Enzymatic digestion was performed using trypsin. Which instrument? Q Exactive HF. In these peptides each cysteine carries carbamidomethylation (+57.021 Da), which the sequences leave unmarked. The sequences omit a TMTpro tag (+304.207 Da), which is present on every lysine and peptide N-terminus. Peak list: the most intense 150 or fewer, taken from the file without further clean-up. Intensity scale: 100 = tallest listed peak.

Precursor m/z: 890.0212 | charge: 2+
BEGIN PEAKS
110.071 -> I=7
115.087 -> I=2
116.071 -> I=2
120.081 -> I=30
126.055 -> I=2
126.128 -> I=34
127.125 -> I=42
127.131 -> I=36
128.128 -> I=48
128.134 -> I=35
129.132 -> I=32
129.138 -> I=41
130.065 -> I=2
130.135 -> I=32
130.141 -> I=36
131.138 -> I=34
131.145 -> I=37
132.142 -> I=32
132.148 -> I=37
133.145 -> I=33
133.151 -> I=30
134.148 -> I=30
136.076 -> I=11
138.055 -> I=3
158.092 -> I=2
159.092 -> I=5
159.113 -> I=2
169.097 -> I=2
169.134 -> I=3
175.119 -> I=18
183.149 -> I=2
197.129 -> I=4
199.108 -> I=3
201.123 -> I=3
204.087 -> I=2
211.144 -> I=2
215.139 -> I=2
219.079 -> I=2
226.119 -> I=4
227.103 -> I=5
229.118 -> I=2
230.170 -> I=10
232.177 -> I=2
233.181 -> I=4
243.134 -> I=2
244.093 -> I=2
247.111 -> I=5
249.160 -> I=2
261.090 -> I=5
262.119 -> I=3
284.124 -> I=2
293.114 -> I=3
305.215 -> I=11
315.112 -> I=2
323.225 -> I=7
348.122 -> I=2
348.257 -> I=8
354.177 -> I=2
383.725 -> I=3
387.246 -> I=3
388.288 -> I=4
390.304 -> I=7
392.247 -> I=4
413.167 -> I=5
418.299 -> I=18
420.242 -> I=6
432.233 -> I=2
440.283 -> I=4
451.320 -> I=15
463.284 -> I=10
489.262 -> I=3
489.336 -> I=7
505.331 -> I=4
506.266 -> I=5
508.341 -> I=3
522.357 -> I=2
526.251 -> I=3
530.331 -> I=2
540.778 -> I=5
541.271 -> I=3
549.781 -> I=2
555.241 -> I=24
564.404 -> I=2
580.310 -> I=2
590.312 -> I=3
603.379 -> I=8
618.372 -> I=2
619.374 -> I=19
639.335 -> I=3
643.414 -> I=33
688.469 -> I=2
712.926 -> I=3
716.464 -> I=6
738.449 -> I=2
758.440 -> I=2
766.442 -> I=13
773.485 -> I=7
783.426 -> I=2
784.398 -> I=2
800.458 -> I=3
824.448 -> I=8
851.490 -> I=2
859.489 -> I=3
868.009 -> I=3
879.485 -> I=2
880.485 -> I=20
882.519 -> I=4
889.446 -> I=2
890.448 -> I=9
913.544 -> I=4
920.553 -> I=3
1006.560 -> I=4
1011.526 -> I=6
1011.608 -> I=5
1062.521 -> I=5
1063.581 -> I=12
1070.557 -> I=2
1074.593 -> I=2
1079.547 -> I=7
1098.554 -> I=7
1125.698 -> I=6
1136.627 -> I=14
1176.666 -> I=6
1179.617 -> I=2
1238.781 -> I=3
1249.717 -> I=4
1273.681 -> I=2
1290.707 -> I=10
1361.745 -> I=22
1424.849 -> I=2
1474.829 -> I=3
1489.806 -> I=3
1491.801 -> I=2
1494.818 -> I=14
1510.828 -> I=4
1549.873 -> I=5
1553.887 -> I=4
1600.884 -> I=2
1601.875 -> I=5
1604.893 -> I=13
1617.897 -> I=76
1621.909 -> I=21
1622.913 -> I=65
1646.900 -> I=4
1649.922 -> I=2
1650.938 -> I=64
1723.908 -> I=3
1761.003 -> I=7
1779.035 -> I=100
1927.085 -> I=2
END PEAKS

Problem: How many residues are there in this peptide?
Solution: 13 residues.

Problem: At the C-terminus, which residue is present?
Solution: R (arginine).

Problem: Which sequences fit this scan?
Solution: LANLGFTDILLER
P(correct): 0.99

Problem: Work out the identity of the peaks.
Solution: 120.081: imm(F); 126.128: reporter; 127.125: reporter; 127.131: reporter; 128.128: reporter; 128.134: reporter; 129.132: reporter; 129.138: reporter; 130.135: reporter; 130.141: reporter; 131.138: reporter; 131.145: reporter; 132.142: reporter; 132.148: reporter; 133.145: reporter; 133.151: reporter; 134.148: reporter; 158.092: y(1)-NH3; 175.119: y(1); 305.215: whole tag; 390.304: a(1); 418.299: b(1); 489.336: b(2); 530.331: y(4); 603.379: b(3); 643.414: y(5); 688.469: a(4); 716.464: b(4); 758.440: y(6); 773.485: b(5); 859.489: y(7); 920.553: b(6); 1006.560: y(8); 1063.581: y(9); 1136.627: b(8); 1176.666: y(10); 1249.717: b(9); 1273.681: y(11)-NH3; 1290.707: y(11); 1361.745: y(12); 1779.035: prec